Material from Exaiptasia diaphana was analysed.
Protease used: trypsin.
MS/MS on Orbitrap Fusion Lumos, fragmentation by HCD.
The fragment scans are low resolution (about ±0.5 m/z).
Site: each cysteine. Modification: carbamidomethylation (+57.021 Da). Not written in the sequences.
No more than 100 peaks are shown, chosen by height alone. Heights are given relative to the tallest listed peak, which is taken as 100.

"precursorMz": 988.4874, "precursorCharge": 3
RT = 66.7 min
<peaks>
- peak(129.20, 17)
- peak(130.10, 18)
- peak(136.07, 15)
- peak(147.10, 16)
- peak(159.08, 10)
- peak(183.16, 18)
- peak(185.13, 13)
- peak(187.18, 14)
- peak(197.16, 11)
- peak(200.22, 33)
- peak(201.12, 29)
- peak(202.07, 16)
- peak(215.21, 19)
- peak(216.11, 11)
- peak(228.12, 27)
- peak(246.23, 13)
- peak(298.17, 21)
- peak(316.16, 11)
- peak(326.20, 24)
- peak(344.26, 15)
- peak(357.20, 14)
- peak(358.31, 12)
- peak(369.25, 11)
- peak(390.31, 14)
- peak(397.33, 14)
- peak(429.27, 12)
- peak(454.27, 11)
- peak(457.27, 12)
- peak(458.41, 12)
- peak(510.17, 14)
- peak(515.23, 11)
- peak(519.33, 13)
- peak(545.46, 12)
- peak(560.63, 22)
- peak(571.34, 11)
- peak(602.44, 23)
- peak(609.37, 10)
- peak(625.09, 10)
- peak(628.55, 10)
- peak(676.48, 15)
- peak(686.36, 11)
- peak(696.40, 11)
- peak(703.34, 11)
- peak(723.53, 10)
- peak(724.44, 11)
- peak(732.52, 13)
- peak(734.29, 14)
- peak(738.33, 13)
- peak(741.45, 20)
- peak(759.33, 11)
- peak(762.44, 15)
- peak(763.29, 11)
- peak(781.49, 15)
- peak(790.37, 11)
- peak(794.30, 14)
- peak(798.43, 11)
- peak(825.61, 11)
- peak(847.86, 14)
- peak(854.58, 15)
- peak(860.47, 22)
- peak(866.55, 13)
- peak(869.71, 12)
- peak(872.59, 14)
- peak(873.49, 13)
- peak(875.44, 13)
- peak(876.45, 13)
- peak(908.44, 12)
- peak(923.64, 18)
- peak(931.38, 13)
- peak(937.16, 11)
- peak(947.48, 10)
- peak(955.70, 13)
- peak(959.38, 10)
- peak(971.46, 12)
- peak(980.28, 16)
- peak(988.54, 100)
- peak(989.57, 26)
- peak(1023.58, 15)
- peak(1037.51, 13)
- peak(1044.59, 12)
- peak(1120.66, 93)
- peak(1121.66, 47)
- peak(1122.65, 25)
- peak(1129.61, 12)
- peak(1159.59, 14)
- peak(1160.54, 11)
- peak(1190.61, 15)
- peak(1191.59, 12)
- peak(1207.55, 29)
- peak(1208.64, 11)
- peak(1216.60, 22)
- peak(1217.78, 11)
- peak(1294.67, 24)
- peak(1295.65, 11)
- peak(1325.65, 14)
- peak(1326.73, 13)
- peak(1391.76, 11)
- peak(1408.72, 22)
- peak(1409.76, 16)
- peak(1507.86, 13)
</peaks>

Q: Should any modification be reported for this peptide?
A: No, nothing to report.

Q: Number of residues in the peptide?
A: Peptide length = 27 residues.

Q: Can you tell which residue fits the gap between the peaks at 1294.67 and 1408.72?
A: Gap of 114.05 observed, consistent with residue mass 114.04 for asparagine (N).

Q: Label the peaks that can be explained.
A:
1120.66	y9
1121.66	y9 13C
1207.55	y10
326.20	b3-H2O
1294.67	y11
602.44	y5
860.47	y7
1408.72	y12
741.45	b7-H2O
215.21	b2
130.10	y1-NH3
1409.76	y12 13C
147.10	y1
854.58	y15++ or b8-H2O
344.26	b3
1190.61	y10-NH3
136.07	Y immonium
1023.58	y8
872.59	b8
1159.59	b11
1325.65	b13-H2O
187.18	a2
1507.86	y13
1326.73	b13-H2O 13C
246.23	y2
429.27	a4
1044.59	b10
545.46	y4
457.27	b4
1191.59	y10-NH3 13C
1208.64	y10 13C
759.33	b7
1295.65	y11 13C
197.16	b2-H2O
571.34	b5
1160.54	b11 13C
159.08	W immonium

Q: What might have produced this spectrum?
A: {"ITEINSTLGDDPSLVNSSPYEEGWIVK": "99%"}

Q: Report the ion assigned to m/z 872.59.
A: The ion b8 gives the peak at m/z 872.59; it corresponds to the first 8 residues (ITEINSTL), charge 1+.